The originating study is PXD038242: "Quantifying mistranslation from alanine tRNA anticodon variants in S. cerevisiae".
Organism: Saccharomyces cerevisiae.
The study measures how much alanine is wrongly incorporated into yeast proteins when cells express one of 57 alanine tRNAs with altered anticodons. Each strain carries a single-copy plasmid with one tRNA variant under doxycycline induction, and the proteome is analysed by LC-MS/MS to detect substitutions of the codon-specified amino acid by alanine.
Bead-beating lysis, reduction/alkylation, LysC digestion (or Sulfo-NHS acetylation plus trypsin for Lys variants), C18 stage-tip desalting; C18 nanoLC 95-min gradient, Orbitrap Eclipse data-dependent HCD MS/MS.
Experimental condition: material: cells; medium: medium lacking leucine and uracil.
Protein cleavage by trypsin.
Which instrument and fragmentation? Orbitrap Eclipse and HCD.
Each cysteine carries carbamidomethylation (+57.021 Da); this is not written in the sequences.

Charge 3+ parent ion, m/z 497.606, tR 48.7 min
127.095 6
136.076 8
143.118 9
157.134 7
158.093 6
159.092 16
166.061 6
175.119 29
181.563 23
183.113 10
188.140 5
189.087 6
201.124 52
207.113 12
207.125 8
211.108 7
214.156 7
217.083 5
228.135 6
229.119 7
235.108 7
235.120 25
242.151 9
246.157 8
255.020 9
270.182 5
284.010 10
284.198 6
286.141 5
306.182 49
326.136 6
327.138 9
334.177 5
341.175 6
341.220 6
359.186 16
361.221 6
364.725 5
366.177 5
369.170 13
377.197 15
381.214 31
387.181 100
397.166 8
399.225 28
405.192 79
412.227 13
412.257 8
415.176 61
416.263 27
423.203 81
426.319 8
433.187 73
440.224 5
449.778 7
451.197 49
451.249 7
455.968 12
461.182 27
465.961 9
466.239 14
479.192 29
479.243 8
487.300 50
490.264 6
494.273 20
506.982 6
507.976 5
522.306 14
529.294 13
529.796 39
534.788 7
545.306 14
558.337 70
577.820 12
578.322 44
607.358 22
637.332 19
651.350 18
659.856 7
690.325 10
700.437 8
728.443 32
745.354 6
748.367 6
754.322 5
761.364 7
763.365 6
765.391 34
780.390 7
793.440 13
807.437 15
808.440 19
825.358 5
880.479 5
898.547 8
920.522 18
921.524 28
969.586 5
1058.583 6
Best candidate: FSESAAK[Acetyl]K[Acetyl]AAGLAR - 90%
PTMs: acetylation on K7 and acetylation on K8
Calculated monoisotopic mass: 1489.7889 Da
Explained intensity: 16%
From protein: Protein LSO2 (LSO2, Q3E772)
Position in protein: 5-18
Peak assignments: 143.12 imm K(ac), 158.09 y1-NH3+, 175.12 y1+, 207.11 a2+, 235.11 b2+, 246.16 y2+, 364.73 y7++, 416.26 y4+, 449.78 y8++, 487.30 y5+, 558.34 y6+, 728.44 y7+, 745.35 b7-H2O+, 763.37 b7+, 898.55 y8+, 969.59 y9+